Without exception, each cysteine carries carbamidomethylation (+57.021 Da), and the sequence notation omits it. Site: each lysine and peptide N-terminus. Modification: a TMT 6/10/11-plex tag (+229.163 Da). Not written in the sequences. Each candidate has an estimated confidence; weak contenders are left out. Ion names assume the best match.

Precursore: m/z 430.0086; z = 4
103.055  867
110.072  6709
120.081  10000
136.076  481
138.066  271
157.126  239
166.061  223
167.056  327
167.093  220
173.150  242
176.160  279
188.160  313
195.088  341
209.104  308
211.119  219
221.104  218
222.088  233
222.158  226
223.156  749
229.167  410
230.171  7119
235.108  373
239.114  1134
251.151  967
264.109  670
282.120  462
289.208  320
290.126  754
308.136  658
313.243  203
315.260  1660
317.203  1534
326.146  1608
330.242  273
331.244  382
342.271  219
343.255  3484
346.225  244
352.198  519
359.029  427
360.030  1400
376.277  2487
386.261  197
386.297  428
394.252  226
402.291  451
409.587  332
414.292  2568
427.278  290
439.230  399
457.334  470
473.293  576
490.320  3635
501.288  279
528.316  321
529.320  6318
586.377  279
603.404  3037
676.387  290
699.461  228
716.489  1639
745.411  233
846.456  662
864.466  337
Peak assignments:
Imm-F: 120.081
tag ion: 230.171
Imm-H: 110.072
b3: 529.320
y2: 490.320
b1: 343.255
y3: 603.404
b2: 414.292
y1: 376.277
a1: 315.260
y4: 716.489
int STH: 326.146
int TH: 239.114
int HL: 251.151
int HL-CO: 223.156
b6-H2O: 846.456
int STH-H2O: 308.136
y2-NH3: 473.293
int THL: 352.198
a2: 386.297
int STHL: 439.230
int FS: 235.108
b6: 864.466
b4: 676.387
y5++: 427.278
y3-NH3: 586.377
b5-H2O: 745.411
y4-NH3: 699.461
int TH-CO: 211.119
int TH-H2O: 221.104
Suggested sequence: IADFSTHLINK 0.99
Chemical formula: C73[13C]8H131N17[15N]2O21
Calculated mass: 1715.9976 Da
Organism: Mus musculus
Order not shown by the fragments: S5-T6

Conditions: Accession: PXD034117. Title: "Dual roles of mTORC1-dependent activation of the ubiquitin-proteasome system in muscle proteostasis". Sample organism: Mus musculus. Sample conditions: material: skeletal muscle. Cleaved with trypsin. Instrument = Q Exactive HF.